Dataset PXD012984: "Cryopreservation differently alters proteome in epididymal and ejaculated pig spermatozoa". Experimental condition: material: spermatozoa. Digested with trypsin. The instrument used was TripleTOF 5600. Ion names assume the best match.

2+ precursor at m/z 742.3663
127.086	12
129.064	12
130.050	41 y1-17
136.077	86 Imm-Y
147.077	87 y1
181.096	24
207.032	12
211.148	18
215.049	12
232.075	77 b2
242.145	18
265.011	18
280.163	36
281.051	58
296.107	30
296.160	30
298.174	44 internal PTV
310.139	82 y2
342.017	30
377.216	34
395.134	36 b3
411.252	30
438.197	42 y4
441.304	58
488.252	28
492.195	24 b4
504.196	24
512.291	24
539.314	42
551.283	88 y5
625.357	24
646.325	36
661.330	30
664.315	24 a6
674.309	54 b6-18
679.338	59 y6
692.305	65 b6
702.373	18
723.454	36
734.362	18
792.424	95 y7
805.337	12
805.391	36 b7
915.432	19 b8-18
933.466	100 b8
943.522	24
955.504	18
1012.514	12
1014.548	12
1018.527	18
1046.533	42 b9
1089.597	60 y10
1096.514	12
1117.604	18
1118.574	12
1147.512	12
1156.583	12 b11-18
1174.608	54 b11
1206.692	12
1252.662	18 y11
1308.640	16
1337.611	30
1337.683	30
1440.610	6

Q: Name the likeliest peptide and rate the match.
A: AC[Carbamidomethyl]YPTVLQLAGYQ (confidence 99%)

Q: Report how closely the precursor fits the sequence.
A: A theoretical m/z of 742.3661 puts the error at +0.2 ppm.

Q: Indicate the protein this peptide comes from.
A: Tektin (LOC110259951, A0A4X1SYW5), residues 435 to 447 (not unique: other genes encoding it, 1).